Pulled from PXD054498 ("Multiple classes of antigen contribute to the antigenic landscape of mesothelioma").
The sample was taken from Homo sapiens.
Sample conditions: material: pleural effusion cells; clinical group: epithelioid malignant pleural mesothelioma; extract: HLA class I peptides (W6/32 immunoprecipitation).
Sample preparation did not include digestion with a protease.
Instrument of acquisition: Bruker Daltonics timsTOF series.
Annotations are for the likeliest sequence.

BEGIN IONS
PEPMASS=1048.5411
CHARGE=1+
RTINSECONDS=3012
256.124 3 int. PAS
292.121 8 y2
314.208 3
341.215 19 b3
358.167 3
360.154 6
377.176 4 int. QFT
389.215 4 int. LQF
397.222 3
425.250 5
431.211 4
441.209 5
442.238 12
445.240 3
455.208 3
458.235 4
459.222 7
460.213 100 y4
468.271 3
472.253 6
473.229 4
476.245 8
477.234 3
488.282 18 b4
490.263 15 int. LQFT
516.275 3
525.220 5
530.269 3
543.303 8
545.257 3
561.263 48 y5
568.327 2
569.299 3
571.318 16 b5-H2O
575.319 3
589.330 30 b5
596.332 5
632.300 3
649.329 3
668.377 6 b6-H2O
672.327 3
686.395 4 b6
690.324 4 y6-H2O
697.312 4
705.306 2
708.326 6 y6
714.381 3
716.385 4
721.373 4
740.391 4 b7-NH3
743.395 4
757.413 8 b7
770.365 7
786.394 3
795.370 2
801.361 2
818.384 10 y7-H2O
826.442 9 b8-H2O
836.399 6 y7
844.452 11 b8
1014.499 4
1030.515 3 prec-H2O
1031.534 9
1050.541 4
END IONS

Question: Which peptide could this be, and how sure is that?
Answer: VLQFTPASW (0.99)